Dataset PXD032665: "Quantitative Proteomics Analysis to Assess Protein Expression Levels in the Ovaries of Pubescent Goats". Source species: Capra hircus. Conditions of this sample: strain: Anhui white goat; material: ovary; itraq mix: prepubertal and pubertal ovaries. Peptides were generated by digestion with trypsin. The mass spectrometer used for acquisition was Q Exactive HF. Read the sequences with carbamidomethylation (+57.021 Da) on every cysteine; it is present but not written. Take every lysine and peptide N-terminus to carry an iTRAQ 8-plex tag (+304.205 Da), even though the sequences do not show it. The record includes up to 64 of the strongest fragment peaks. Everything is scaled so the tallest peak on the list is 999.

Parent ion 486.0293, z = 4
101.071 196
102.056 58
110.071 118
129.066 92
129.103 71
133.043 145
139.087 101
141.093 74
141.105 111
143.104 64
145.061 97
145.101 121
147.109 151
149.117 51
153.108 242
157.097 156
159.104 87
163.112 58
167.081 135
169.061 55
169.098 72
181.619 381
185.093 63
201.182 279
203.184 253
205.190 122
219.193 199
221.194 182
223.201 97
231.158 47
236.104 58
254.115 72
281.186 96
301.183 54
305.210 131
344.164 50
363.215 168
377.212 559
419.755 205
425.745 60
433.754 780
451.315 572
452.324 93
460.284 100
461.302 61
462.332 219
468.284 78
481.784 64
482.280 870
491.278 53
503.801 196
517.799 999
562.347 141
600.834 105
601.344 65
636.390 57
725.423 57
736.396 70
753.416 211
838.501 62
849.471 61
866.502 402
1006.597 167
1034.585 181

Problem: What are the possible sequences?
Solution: RYELPAPSSGQK
Certainty: very strong

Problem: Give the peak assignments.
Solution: immonium Q = 101.071, immonium E = 102.056, internal-SG = 145.061, internal-PS-28 = 157.097, internal-PS-18 = 167.081, internal-PA = 169.098, internal-PS = 185.093, b1^2+ = 231.158, whole tag = 305.210, b3^2+ = 377.212, b4^2+ = 433.754, y1 = 451.315, b5^2+ = 482.280, b6^2+ = 517.799, y2-17 = 562.347, b8-18^2+ = 600.834, y3 = 636.390, a3 = 725.423, b3-17 = 736.396, b3 = 753.416, a4 = 838.501, b4-17 = 849.471, b4 = 866.502, a6 = 1006.597, b6 = 1034.585

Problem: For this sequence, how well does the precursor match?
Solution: We calculate m/z 486.0308, so the error is -3.1 ppm.

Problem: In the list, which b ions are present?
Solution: b1, b3, b4, b5 and b6.

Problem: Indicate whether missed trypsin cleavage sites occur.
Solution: 1, on the C-terminal side of R1.